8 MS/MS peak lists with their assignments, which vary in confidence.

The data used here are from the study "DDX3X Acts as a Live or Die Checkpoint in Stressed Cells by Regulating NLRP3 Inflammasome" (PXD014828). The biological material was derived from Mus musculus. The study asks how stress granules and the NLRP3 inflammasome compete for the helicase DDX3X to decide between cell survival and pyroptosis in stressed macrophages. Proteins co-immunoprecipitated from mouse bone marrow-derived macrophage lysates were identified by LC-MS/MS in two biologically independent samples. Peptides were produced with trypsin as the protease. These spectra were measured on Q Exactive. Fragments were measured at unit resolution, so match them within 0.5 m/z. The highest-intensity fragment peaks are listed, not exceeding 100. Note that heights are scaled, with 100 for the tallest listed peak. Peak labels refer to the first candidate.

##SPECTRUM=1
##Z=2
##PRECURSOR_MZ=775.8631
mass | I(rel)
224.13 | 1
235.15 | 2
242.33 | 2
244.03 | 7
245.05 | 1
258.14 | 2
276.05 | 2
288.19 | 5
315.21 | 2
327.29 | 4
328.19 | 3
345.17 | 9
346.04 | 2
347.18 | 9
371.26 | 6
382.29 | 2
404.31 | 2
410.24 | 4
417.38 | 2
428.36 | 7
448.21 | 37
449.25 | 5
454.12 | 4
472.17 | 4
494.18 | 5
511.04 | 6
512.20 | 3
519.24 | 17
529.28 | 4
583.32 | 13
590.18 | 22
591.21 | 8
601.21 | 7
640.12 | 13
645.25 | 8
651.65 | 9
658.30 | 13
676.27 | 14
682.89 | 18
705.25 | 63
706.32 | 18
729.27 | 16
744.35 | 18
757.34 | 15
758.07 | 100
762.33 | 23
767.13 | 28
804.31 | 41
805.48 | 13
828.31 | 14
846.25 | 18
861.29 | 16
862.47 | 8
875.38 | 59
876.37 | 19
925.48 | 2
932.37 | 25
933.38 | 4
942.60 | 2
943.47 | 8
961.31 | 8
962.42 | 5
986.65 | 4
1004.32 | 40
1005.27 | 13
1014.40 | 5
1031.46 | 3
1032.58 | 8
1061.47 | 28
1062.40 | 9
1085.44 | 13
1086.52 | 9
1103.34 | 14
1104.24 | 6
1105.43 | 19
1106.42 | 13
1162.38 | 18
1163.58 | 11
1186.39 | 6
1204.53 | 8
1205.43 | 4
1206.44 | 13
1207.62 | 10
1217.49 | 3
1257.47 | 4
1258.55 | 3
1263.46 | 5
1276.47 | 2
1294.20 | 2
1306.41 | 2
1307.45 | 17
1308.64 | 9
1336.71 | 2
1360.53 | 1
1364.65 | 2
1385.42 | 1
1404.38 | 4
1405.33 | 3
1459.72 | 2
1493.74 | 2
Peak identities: y2 +EK 276.05, y3 +A 347.18, y4 +T 448.21, y5 +A 519.24, y6 +A 590.18, y7 +D 705.25, y8 +V 804.31, y9 +A 875.38, y10 +E 1004.32, y11 +T 1105.43, y12 +T 1206.44, y13 +T 1307.45, b2 +GE(cam) 244.03, b3 +T 345.17, b6 +TTE 676.27, b8 +AV 846.25, b9 +D 961.31, b11 +AA 1103.34, b12 +T 1204.53, b14 +AE 1404.38, y2-H2O 258.14, y13-H2O(2+) 645.25, b6-H2O 658.30, b7-H2O 729.27, b8-H2O 828.31, b10-H2O 1014.40, b11-H2O 1085.44, b12-H2O 1186.39, b13-H2O 1257.47, y4 isotope 449.25, y6 isotope 591.21, y7 isotope 706.32, y8 isotope 805.48, y9 isotope 876.37, b9 isotope 962.42, y10 isotope 1005.27, b11-H2O isotope 1086.52, b11 isotope 1104.24, y11 isotope 1106.42, b12 isotope 1205.43, y12 isotope 1207.62, b13-H2O isotope 1258.55, y13 isotope 1308.64, b14 isotope 1405.33
Peptide: GE(cam)TTTEAVDAATAEK - 0.50; alternatively (cam)-GETTTEAVDAATAEK - 0.20

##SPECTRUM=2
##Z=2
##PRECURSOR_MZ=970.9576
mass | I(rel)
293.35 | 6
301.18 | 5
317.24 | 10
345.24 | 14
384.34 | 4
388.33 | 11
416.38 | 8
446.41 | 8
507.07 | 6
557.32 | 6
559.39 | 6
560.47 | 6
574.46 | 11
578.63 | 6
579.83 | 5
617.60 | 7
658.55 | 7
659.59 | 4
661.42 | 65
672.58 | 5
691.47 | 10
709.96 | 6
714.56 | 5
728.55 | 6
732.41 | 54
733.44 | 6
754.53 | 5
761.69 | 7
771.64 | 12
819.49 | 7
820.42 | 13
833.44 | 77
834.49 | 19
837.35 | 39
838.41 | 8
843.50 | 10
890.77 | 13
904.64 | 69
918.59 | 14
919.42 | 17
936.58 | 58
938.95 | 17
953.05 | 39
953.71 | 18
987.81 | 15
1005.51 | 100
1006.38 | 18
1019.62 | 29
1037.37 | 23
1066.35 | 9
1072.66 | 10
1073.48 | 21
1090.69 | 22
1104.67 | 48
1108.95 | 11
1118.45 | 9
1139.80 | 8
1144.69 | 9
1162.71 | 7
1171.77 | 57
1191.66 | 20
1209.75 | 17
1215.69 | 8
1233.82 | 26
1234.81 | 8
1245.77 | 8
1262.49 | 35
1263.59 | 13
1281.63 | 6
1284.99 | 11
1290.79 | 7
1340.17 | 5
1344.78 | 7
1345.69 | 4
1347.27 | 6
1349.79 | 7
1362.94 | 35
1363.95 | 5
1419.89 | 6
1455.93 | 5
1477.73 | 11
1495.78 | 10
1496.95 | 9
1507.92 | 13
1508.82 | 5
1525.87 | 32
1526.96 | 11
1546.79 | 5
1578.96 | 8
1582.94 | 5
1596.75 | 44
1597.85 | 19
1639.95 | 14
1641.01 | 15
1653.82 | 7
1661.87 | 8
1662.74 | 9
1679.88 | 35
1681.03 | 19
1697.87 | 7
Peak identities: y3 +TPK 345.24, y4 +T 446.41, y5 +Q 574.46, y6 +S 661.42, y7 +A 732.41, y8 +T 833.44, y9 +A 904.64, y10 +T 1005.51, y11 +V 1104.67, y12 +E 1233.82, y12(2+) 617.60, y13 +E 1362.94, y14 +Y 1525.87, b3 +(cam)-SDG 317.24, b4 +V 416.38, b7 +YEE 837.35, b8 +V 936.58, b9 +T 1037.37, b11 +AT 1209.75, b14 +ASQ 1495.78, b15 +T 1596.75, b16 +T 1697.87, y5-NH3 557.32, y7-H2O 714.56, y12-H2O 1215.69, y13-H2O 1344.78, b7-H2O 819.49, b8-H2O 918.59, b9-H2O 1019.62, b11-H2O 1191.66, b12-H2O 1262.49, b13-H2O 1349.79, b14-H2O 1477.73, b16-H2O 1679.88, a4 388.33, y7 isotope 733.44, y8 isotope 834.49, b7 isotope 838.41, y10 isotope 1006.38, y12 isotope 1234.81, b12-H2O isotope 1263.59, y13 isotope 1363.95, b14 isotope 1496.95, y14 isotope 1526.96, b15 isotope 1597.85, b16-H2O isotope 1681.03
Peptide: (cam)-SDGVYEEVTATASQTTPK - 0.35; alternatively SD(cam)GVYEEVTATASQTTPK - 0.35

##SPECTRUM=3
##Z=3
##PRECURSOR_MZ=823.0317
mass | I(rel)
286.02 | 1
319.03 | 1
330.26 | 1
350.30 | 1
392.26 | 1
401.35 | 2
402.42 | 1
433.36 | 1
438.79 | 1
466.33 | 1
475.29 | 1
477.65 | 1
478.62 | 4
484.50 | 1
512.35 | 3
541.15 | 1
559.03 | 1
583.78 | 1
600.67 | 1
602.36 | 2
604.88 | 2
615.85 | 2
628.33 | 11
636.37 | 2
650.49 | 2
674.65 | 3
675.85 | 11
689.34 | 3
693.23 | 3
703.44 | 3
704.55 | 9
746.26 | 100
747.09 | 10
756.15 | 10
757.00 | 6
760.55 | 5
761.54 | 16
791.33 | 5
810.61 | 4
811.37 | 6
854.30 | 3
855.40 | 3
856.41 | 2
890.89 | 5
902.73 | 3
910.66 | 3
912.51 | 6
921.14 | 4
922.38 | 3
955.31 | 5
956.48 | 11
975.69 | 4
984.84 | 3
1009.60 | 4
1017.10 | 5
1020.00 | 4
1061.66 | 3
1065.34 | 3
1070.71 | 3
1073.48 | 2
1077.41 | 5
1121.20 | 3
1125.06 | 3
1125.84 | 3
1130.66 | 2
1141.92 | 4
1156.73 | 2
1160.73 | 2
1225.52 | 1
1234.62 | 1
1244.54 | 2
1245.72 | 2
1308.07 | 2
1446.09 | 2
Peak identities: none
Peptide: not identified

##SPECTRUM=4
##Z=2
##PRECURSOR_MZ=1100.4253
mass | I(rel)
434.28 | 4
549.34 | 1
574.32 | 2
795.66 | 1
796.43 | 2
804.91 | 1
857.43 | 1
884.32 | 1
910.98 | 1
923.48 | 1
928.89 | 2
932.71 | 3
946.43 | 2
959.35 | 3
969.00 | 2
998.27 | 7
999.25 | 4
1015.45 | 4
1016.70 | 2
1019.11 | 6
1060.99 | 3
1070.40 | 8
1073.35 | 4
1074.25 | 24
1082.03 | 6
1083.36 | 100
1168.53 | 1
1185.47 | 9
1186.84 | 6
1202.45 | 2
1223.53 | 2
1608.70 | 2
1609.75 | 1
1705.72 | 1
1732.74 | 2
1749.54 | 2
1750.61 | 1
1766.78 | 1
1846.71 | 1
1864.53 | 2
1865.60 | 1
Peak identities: y4 434.28, y5 +D 549.34, b5-H2O 574.32, b9-H2O 959.35, b15-NH3 1749.54, b15-NH3 isotope 1750.61
Peptide: QYANDNGVDGEWTYDDATK and a calcium ion in place of two protons (+37.947 Da), position not fixed by the fragments - 0.40

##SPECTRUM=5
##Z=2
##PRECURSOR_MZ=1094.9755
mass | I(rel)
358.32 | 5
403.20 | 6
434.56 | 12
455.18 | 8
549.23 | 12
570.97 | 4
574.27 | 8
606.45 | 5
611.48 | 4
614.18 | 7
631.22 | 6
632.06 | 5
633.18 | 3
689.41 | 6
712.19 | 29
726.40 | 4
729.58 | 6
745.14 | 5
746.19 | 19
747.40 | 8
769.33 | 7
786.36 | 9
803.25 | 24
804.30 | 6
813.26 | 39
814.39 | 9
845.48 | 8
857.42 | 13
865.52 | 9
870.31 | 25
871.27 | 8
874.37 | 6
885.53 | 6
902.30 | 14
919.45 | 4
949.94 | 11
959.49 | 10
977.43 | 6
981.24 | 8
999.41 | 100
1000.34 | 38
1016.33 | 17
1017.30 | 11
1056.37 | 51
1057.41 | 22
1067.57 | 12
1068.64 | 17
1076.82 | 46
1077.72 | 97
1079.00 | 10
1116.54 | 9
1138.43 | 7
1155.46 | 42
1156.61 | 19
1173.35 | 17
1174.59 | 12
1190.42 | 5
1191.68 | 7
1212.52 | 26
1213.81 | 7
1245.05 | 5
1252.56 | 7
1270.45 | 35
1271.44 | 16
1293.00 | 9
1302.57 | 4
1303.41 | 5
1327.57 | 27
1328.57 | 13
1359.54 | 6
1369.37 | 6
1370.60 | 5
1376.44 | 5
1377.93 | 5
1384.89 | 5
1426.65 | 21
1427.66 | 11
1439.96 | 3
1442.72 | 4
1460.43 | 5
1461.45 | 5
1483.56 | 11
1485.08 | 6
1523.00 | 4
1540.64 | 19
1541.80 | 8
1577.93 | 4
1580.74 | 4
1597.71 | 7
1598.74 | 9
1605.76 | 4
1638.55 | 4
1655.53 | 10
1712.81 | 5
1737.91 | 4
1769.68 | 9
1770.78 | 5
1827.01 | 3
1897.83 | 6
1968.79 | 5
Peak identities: none
Peptide: unknown

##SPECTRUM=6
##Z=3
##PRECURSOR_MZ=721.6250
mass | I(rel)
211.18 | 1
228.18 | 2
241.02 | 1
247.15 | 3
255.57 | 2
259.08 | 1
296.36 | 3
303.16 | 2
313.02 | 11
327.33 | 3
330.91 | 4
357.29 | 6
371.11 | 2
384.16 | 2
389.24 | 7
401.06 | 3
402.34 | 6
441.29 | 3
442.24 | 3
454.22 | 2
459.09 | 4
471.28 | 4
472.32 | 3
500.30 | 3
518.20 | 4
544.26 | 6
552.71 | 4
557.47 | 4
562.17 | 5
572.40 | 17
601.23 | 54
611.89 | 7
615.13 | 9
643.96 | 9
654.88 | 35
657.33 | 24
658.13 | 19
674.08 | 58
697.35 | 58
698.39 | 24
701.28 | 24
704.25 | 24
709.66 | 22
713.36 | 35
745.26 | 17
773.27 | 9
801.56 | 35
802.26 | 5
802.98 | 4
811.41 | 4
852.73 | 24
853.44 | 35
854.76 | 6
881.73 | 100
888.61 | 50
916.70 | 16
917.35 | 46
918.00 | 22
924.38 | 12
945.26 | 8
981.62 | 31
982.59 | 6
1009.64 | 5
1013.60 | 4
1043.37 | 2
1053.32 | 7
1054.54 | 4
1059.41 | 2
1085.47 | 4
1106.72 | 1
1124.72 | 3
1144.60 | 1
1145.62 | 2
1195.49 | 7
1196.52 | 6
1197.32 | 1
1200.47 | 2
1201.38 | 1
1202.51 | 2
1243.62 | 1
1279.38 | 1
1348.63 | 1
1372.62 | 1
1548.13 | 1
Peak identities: y9 1200.47, y9(2+) 601.23, y10(2+) +L 657.33, y12(2+) +C(cam)Q 801.56, y13(2+) +C(cam) 881.73, y14(2+) +A 917.35, y15(3+) +W 674.08, y16(2+) +S 1053.32, y8-H2O 1085.47, b3-H2O 313.02, b4-H2O 384.16, b5-H2O 544.26, b9-NH3 1043.37, y9 isotope 1201.38
Peptide: GSWAC(cam)C(cam)QLPH(cam)AVC(cam)C(cam)EDR - 0.30; alternatively GSWAC(cam)C(cam)QLPHAVC(cam)C(cam)E(cam)DR - 0.20; alternatively GSWAC(cam)C(cam)QLPHAVC(cam)C(cam)ED(cam)R - 0.20

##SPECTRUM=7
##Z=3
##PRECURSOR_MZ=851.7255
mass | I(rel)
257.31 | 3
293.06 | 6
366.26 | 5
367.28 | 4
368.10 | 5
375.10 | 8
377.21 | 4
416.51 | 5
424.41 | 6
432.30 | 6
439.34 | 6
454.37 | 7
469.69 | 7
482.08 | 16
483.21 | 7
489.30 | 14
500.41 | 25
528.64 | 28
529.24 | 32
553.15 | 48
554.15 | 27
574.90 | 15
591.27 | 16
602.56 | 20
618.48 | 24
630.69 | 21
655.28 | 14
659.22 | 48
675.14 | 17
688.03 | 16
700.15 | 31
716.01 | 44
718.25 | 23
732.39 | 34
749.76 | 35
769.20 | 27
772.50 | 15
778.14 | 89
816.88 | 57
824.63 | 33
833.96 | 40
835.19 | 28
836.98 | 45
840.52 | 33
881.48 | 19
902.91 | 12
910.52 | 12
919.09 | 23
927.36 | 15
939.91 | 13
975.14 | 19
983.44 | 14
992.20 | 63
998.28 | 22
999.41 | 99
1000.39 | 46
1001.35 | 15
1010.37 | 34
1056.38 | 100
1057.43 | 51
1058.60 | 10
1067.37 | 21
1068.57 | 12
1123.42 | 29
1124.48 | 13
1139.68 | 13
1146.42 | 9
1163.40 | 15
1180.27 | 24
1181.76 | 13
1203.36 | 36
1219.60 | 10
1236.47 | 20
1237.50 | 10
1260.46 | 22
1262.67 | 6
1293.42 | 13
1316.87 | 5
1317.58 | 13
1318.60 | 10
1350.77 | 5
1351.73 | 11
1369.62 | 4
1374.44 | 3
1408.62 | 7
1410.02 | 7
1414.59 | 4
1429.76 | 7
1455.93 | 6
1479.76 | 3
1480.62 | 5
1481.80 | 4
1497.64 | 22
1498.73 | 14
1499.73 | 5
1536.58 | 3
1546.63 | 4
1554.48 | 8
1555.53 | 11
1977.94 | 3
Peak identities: y3 +E(cam)QR 489.30, y5 +NE 732.39, y8 +PNL 1056.38, y8(2+) 528.64, y9 +M(ox) 1203.36, y10 +N 1317.58, y10(2+) 659.22, y11(2+) +L 716.01, y12(2+) +I 772.50, y13(2+) +E 836.98, y15(2+) +FY 992.20, b6 718.25, b7 +Y 881.48, b8 +E 1010.37, b9 +I 1123.42, b10 +L 1236.47, b11 +N 1350.77, b12 +M(ox) 1497.64, b12(2+) 749.76, y18-H2O(2+) 1139.68, b3-H2O 368.10, b4-H2O 482.08, b5-H2O 553.15, b6-H2O 700.15, b12-NH3 1480.62, y8 isotope 1057.43, b9 isotope 1124.48, b10 isotope 1237.50, y10 isotope 1318.60, b12-NH3 isotope 1481.80, b12 isotope 1498.73
Peptide: EQQNAFYEILNM(ox)PNLNEE(cam)QR - 0.35; alternatively EQQNAFYEILNM(ox)PNLNE(cam)EQR - 0.30

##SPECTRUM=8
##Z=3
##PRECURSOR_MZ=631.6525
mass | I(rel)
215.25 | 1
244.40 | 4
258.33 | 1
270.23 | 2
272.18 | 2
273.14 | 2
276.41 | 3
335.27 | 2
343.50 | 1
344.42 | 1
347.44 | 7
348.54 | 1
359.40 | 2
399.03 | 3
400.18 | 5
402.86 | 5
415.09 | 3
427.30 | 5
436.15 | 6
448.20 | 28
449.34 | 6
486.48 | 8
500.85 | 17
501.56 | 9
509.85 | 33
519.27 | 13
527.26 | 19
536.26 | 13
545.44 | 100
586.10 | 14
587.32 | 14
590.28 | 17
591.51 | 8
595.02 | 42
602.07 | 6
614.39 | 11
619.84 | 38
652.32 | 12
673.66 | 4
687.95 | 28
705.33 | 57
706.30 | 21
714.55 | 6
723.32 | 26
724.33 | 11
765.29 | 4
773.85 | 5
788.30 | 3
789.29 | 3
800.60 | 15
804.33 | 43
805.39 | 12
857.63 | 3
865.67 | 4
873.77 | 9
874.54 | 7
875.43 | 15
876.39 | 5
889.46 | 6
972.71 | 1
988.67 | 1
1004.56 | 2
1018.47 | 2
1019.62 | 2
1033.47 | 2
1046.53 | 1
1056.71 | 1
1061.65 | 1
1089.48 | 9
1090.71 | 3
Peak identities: y4 448.20, y5 +A 519.27, y6 +A 590.28, y7 +D 705.33, y8 +V 804.33, y8(2+) 402.86, y9 +A 875.43, y10 +E 1004.56, b2 +(cam)-TL 272.18, b3 +K 400.18, b7 788.30, b8 +T 889.46, b9 +E 1018.47, b9(2+) 509.85, b10 +A 1089.48, b10(2+) 545.44, b11(2+) +V 595.02, b12(2+) +D 652.32, b13(2+) +A 687.95, b14(2+) +A 723.32, b15(2+) +T 773.85, b17(2+) +AE 873.77, b9-H2O(2+) 500.85, b10-H2O(2+) 536.26, b16-H2O(2+) 800.60, y4 isotope 449.34, y7 isotope 706.30, y8 isotope 805.39, y9 isotope 876.39
Peptide: (cam)-TLKGETTTEAVDAATAEK - 0.50; alternatively TLKGE(cam)TTTEAVDAATAEK - 0.15; alternatively TLK(cam)GETTTEAVDAATAEK - 0.05